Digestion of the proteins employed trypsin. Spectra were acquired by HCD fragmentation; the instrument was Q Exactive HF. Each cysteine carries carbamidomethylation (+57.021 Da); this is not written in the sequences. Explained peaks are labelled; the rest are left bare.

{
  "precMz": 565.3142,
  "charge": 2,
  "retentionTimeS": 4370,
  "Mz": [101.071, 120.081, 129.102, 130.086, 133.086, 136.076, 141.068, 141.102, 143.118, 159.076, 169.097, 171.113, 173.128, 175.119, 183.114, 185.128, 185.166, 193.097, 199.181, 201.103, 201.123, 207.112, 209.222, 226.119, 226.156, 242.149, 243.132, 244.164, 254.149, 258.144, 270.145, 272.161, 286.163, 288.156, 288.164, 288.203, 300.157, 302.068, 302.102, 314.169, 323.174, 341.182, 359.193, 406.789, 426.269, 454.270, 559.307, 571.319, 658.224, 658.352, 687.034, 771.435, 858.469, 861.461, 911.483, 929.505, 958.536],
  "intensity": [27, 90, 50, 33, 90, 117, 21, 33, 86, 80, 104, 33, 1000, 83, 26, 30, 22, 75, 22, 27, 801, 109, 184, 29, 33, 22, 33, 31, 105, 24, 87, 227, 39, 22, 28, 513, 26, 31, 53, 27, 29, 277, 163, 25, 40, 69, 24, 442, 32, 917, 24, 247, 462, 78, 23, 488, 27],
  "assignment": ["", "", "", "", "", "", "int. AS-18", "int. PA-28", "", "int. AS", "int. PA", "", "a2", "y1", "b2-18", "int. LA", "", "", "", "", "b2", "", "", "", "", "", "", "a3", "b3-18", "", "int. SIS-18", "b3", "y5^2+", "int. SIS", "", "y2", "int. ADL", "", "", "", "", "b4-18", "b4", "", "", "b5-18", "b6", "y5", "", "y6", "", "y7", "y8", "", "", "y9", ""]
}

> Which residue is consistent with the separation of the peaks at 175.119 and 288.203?
The distance between the peaks is 113.084, which fits the residue mass of leucine or isoleucine (L/I), 113.084.

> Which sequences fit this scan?
SLASISPADLR
How sure: 0.99